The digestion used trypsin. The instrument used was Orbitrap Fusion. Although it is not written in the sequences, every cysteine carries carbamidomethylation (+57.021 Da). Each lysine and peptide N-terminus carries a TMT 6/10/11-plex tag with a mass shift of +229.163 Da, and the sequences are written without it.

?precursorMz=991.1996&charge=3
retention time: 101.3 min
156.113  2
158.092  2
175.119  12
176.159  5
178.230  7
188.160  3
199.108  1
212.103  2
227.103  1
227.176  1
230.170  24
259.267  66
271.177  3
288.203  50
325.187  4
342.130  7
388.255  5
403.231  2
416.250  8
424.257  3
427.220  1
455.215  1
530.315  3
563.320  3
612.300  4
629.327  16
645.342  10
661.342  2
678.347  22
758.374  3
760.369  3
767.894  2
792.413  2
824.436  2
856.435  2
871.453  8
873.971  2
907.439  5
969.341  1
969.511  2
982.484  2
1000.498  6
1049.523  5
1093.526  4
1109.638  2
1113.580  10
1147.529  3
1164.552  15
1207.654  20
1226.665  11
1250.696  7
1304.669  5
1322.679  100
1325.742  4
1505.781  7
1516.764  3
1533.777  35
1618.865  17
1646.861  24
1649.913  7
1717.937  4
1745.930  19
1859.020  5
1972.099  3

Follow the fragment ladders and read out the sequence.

Since the precursor at m/z 991.1996 has charge 3+, its neutral mass is 2970.577 Da.

y series from the C-terminal end, starting value H2O + H+ (19.018):
y1 175.119: +156.101 = R
y2 288.203: +113.084 = L/I
y3 403.231: +115.028 = D
y5 629.327: +226.096 = a gap, perhaps E + P
y6 758.374: +129.047 = E
y7 871.453: +113.079 = L/I
y8 1000.498: +129.045 = E
y9 1113.580: +113.082 = L/I
y10 1226.665: +113.085 = L/I
y11 1325.742: +99.077 = V
y 1649.913: +324.171 = a stretch of undetermined residues
Difference between MH+ and the last y ion: 1321.67 = a stretch of undetermined residues

b-ion ladder, read starting at the N-terminus, from a single proton (1.007):
b1 416.250: +415.243 = W with the terminal +229.16
b2 563.320: +147.070 = F
b3 678.347: +115.027 = D
b 1207.654: +529.307 = a stretch of undetermined residues
b 1322.679: +115.025 = D
b 1533.777: +211.098 = a gap, perhaps N + P
b 1646.861: +113.084 = L/I
b 1745.930: +99.069 = V
b 1859.020: +113.090 = L/I
b 1972.099: +113.079 = L/I

Together the steps give WFD<529.307>D<211.098>LVLLELE<226.096>DLR, with each open stretch written as its mass. Leu and Ile weigh the same, so both are written L.

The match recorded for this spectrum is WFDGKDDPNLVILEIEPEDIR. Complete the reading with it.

The gap of 529.307 is GK[TMT6plex]D, calculated 529.306.
The gap of 211.098 is PN, calculated 211.096.
The gap of 226.096 is PE, calculated 226.095.
Peptide mass: 2970.574 Da (calculated).

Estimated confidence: near certain, 99%
Ions assigned: 158.092 is y1-NH3, 175.119 is y1, 199.108 is internal EP-CO, 212.103 is internal PN, 227.103 is internal EP, 227.176 is internal IL, 230.170 is intact tag, 271.177 is y2-NH3, 288.203 is y2, 325.187 is internal PNL, 342.130 is internal PED, 388.255 is a1, 403.231 is y3, 416.250 is b1, 424.257 is internal PNLV, 455.215 is internal PEDI, 530.315 is internal DGK, 563.320 is b2, 612.300 is y5-NH3, 629.327 is y5, 645.342 is internal DGKD, 678.347 is b3, 758.374 is y6, 871.453 is y7, 873.971 is y15-H2O++, 982.484 is y8-H2O, 1000.498 is y8, 1113.580 is y9, 1207.654 is b6, 1226.665 is y10, 1304.669 is b7-H2O, 1322.679 is b7, 1325.742 is y11, 1505.781 is a9, 1533.777 is b9, 1618.865 is a10, 1646.861 is b10, 1649.913 is y14, 1717.937 is a11, 1745.930 is b11, 1859.020 is b12, 1972.099 is b13